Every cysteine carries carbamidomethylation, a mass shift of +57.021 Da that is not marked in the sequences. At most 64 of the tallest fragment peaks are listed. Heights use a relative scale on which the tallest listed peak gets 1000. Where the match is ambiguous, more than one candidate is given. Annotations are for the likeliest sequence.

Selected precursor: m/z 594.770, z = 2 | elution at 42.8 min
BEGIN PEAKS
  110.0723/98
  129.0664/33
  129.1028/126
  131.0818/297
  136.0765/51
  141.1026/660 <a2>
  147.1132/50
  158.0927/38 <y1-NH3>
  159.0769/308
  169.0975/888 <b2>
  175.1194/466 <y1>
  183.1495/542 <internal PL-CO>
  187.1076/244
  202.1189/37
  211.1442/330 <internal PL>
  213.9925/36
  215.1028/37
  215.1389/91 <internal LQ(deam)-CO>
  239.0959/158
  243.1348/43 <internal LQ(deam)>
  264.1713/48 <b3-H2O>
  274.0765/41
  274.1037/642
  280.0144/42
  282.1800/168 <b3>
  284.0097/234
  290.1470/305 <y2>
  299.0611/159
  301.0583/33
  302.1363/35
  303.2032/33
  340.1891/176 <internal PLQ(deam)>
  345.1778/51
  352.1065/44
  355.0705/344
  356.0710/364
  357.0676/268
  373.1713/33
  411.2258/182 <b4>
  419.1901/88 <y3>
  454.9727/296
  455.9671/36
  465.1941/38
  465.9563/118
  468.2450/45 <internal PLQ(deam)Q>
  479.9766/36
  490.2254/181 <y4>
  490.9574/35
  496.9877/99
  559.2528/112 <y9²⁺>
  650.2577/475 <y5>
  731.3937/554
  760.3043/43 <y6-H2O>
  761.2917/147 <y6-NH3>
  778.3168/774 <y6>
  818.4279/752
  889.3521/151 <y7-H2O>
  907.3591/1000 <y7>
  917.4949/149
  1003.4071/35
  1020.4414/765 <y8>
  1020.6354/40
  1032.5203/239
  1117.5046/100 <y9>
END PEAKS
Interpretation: APLQ(deam)QCAEDR (confidence 99%)
Modifications: deamidation on Q4; Elemental formula: C47H77N15O19S; Monoisotopic mass: 1187.5241 Da; Explained intensity: 56%; Residues whose order the peaks leave open: none

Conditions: Origin (species): Homo sapiens. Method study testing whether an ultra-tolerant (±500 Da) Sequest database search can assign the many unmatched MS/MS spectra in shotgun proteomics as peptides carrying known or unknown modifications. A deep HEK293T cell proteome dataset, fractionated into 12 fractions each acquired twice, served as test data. Sample details: strain: HEK293T; material: cells; method: Q Exactive, data-dependent MS/MS. The proteins had been digested by trypsin. Peptide fragmentation: HCD.